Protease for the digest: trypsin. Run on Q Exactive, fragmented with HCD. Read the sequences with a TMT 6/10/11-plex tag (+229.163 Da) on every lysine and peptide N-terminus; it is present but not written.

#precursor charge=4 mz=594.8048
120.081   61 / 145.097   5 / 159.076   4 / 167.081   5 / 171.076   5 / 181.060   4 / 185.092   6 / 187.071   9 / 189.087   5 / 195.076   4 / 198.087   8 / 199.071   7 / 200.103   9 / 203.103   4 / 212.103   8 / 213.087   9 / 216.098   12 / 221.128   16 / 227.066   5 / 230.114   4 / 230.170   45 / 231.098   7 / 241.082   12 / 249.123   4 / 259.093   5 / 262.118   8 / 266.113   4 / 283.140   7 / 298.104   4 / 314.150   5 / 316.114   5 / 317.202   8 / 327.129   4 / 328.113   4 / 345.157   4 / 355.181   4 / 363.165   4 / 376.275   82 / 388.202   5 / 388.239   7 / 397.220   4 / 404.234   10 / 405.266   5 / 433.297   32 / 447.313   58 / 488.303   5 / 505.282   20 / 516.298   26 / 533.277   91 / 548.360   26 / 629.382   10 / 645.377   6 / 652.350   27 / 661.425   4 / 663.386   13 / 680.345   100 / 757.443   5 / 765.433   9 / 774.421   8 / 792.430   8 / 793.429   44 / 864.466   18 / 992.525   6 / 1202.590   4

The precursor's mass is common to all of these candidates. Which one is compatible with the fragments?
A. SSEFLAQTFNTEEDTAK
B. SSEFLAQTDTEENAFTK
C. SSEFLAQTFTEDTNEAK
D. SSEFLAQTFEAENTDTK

Which one? A, SSEFLAQTFNTEEDTAK.

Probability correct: 99%
Peak assignments: 120.08 = F immonium, 198.09 = NT-18 internal, 200.10 = AQ internal, 203.10 = TE-28 internal, 212.10 = QT-18 internal, 213.09 = TE-18 internal, 216.10 = NT internal, 221.13 = TF-28 internal, 230.11 = QT internal, 230.17 = cleaved tag, 231.10 = TE internal, 241.08 = EE-18 internal, 249.12 = TF internal, 259.09 = EE internal, 262.12 = FN internal, 317.20 = b1, 345.16 = TFN-18 internal, 363.17 = TFN internal, 376.28 = y1, 388.20 = y5-17(2+), 404.23 = b2, 447.31 = y2, 505.28 = a3, 533.28 = b3, 548.36 = y3, 645.38 = y4-18, 652.35 = a4, 663.39 = y4, 680.35 = b4, 765.43 = a5, 774.42 = y5-18, 792.43 = y5, 793.43 = b5, 864.47 = b6, 992.53 = b7